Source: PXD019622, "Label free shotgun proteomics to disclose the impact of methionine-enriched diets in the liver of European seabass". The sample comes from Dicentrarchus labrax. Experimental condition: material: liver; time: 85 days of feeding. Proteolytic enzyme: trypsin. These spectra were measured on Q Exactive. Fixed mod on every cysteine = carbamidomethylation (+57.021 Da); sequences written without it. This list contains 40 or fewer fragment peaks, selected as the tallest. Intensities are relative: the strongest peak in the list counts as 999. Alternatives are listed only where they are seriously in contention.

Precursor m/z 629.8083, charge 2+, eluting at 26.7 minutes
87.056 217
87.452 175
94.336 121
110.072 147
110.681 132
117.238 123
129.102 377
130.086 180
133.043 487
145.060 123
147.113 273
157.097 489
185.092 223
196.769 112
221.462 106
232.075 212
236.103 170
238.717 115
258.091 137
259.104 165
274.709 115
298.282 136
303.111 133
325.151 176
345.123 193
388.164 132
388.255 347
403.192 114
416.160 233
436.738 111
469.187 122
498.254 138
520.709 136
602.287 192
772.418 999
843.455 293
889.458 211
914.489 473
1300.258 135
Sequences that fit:
- SPCAAPTGELQK (0.99)
Formula: C52H87N15O19S
Calculated mass: 1257.6023 Da
Explained intensity: 64%
Bond coverage: 6 of 11
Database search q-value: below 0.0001
Precursor neutral mass: 1257.602 Da
Fragment matches: 147.113 -> y1 +K | 388.255 -> y3 +LQ | 772.418 -> y7 | 843.455 -> y8 +A | 914.489 -> y9 +A | 185.092 -> b2 +SP | 345.123 -> b3 +C | 416.160 -> b4 +A | 129.102 -> y1-H2O | 130.086 -> y1-NH3 | 469.187 -> b5-H2O | 157.097 -> a2 | 388.164 -> a4 | 232.075 -> internal-CA | 258.091 -> internal-PC | 303.111 -> internal-CAA | 498.254 -> internal-PTGEL | 133.043 -> imm. C(cam)